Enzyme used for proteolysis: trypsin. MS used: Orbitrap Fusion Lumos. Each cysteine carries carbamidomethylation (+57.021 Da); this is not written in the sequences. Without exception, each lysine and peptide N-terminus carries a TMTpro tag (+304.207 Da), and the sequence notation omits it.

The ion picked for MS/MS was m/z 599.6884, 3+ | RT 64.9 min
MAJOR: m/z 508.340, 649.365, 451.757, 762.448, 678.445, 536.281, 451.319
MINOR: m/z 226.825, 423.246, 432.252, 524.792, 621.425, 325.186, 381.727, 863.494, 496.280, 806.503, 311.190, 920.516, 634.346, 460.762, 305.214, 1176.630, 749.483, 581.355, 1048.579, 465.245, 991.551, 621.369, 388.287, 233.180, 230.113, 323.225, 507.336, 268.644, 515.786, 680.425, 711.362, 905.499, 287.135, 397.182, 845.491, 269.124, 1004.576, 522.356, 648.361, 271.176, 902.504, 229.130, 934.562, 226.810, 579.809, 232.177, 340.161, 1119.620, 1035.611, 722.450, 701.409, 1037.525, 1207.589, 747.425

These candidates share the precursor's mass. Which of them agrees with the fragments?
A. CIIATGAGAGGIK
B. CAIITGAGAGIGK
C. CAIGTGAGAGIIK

Result: B, CAIITGAGAGIGK. Matched fragment ions of the b and y series: 15 for A, 18 for B and 4 for C.

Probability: 0.99
Matched peaks: y(1) 451.32, y(2) 508.34, y(3) 621.43, y(4) 678.45, y(5) 749.48, y(6) 806.50, y(8) 934.56, y(9) 1035.61, b(1) 465.25, b(2) 536.28, b(3) 649.37, b(4) 762.45, b(5) 863.49, b(6) 920.52, b(7) 991.55, b(8) 1048.58, b(9) 1119.62, b(10) 1176.63, b(5)-H2O 845.49, b(6)-H2O 902.50, a(3) 621.37, internal-TGA 230.11, internal-TGAG 287.14, cleaved tag 305.21